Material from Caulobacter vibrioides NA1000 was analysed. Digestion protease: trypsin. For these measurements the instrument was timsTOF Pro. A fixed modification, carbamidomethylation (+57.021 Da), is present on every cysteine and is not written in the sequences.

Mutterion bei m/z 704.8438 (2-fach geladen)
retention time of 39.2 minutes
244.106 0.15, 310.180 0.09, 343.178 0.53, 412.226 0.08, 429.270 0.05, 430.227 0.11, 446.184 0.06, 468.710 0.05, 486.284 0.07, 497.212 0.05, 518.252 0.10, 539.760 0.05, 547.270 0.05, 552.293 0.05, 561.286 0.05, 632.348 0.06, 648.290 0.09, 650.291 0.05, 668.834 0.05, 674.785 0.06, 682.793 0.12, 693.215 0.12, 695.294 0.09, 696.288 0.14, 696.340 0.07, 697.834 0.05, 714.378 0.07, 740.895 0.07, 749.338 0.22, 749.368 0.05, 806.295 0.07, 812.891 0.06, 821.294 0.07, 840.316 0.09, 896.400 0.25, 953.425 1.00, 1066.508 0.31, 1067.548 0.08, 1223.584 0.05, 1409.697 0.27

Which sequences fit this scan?
WGVLGFTANQCR [0.99]

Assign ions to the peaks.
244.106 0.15 b2, 310.180 0.09 ?, 343.178 0.53 b3, 412.226 0.08 ?, 429.270 0.05 ?, 430.227 0.11 ?, 446.184 0.06 y3-NH3, 468.710 0.05 y8-NH3^2, 486.284 0.07 ?, 497.212 0.05 ?, 518.252 0.10 ?, 539.760 0.05 ?, 547.270 0.05 ?, 552.293 0.05 ?, 561.286 0.05 ?, 632.348 0.06 ?, 648.290 0.09 y5, 650.291 0.05 ?, 668.834 0.05 ?, 674.785 0.06 ?, 682.793 0.12 ?, 693.215 0.12 ?, 695.294 0.09 ?, 696.288 0.14 ?, 696.340 0.07 parent-NH3^2, 697.834 0.05 ?, 714.378 0.07 ?, 740.895 0.07 ?, 749.338 0.22 y6, 749.368 0.05 ?, 806.295 0.07 ?, 812.891 0.06 ?, 821.294 0.07 ?, 840.316 0.09 ?, 896.400 0.25 y7, 953.425 1.00 y8, 1066.508 0.31 y9, 1067.548 0.08 ?, 1223.584 0.05 ?, 1409.697 0.27 ?